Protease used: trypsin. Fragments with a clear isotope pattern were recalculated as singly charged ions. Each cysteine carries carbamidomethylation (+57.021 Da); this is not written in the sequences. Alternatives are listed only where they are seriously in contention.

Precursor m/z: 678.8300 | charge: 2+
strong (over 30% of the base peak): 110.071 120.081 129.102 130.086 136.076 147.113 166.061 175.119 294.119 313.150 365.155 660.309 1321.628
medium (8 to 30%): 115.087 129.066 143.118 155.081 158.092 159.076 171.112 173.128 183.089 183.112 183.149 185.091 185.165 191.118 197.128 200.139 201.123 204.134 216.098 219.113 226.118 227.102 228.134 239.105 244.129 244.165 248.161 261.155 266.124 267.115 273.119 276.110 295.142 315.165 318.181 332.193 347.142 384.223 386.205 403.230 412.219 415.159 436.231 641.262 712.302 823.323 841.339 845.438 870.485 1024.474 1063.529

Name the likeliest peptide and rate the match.
(+27.99)-HQAFEAEIAANK, probable, 90%

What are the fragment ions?
129.102 (y1-H2O) | 110.071 (immonium H) | 147.113 (y1) | 120.081 (immonium F) | 294.119 (b2) | 166.061 (b1) | 365.155 (b3) | 130.086 (y1-NH3) | 261.155 (y2) | 841.339 (b7) | 276.110 (b2-H2O) | 266.124 (a2) | 332.193 (y3) | 403.230 (y4) | 823.323 (b7-H2O) | 244.129 (y2-NH3) | 386.205 (y4-NH3) | 641.262 (b5) | 712.302 (b6) | 1063.529 (y10) | 315.165 (y3-NH3) | 845.438 (y8) | 347.142 (b3-H2O)

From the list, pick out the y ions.
y1, y2, y3, y4, y8 and y10.